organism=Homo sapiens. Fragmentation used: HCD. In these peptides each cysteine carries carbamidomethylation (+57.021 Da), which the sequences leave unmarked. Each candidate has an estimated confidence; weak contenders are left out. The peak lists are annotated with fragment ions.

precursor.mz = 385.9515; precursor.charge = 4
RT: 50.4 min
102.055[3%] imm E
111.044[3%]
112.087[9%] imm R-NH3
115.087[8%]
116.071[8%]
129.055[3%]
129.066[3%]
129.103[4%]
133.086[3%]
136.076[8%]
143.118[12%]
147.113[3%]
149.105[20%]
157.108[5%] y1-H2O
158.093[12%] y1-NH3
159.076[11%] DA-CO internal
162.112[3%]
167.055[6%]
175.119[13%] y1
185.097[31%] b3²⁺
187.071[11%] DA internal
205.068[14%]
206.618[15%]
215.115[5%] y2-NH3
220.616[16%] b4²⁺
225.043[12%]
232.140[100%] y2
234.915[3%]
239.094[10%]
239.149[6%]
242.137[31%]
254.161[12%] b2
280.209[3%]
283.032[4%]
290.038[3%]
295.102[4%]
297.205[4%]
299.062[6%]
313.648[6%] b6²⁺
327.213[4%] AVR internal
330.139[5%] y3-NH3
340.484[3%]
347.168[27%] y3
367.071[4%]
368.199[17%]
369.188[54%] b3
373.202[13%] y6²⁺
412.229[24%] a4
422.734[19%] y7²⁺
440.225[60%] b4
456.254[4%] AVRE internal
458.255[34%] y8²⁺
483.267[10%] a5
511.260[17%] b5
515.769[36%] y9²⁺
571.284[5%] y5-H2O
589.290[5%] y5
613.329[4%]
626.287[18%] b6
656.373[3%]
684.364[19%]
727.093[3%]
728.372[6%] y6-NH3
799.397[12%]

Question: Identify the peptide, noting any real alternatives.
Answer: PRDAADAVRELDGR, 0.99

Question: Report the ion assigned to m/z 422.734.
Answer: The peak at m/z 422.734 is the ion y7²⁺, which here means the last 7 residues (VRELDGR), charge 2+.

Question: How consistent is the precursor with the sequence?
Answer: With a calculated m/z of 385.9511, the error comes to +1.0 ppm.

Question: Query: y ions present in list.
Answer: y1, y2, y3, y5, y6, y7, y8 and y9.

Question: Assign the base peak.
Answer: The identity of the m/z 232.140 peak is y2: the last 2 residues (GR), charge 1+.